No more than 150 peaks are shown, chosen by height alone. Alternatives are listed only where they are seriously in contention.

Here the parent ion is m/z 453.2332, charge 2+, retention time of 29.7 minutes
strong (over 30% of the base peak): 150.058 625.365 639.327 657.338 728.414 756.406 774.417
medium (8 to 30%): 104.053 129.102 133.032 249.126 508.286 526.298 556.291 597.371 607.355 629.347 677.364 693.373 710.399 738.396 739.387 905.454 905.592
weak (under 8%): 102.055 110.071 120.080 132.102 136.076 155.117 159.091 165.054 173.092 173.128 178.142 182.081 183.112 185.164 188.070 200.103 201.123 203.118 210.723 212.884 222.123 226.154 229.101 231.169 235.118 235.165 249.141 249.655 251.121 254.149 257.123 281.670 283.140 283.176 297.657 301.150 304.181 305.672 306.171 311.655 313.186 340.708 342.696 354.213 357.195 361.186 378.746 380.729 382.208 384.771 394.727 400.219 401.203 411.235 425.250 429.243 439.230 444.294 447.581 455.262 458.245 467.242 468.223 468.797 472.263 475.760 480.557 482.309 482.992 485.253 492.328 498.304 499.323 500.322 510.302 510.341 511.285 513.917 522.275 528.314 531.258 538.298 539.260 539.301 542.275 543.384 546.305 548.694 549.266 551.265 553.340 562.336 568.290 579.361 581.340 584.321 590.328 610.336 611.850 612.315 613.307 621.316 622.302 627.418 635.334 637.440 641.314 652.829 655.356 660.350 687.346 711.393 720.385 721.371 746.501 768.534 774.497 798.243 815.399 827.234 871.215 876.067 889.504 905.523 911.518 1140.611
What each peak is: y1 +M 150.058 | y2 +V 249.126 | y5 +QAT 549.266 | y6 +K 677.364 | y7 +P 774.417 | b2 +MP 229.101 | b3 +K 357.195 | b4 +Q 485.253 | b5 +A 556.291 | b6 +T 657.338 | b7 +V 756.406 | y5-H2O 531.258 | b4-H2O 467.242 | b4-NH3 468.223 | b5-NH3 539.260 | b6-H2O 639.327 | b7-H2O 738.396 | a6 629.347 | a7 728.414 | precursor 905.454 | internal AT 173.092 | internal TV-CO 173.128 | internal TV-H2O 183.112 | internal QA 200.103 | internal TV 201.123 | internal PK 226.154 | internal QAT-H2O 283.140 | internal QAT 301.150 | internal PKQ 354.213 | internal QATV 400.219 | internal PKQA 425.250 | internal KQAT 429.243 | internal PKQAT 526.298 | internal PKQATV 625.365 | imm. M 104.053
Peptide call: MPKQATVM (firm)
Chemical formula: C38H68N10O11S2
Calculated monoisotopic mass: 904.4510 Da
Cleavages seen: 7 of 7
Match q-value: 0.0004
Source protein: HEAT repeat-containing protein 5B (HEATR5B, Q9P2D3)
Protein positions: 251-258
Taxon: Homo sapiens
Measured neutral mass: 904.452 Da
Order not shown by the fragments: none

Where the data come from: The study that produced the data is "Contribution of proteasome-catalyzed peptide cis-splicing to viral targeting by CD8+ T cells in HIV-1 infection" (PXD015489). The sample was obtained from Homo sapiens. The study asks whether proteasome-catalyzed peptide cis-splicing generates HLA class I-bound HIV-1 epitopes on infected cells. HLA-I peptides were immunoprecipitated from HIV-1-infected and uninfected human cell lines (C8166 T cells and CD4.221 single HLA allele transfectants) and sequenced de novo by LC-MS/MS to find spliced viral peptides. Sample conditions: strain: C8166; material: T cell line cells; treatment: HIV-1 IIIB infection; extract: HLA class I-bound peptides (W6/32 immunoprecipitation). No protease was used to prepare these peptides. Instrument of acquisition: Orbitrap Fusion Lumos.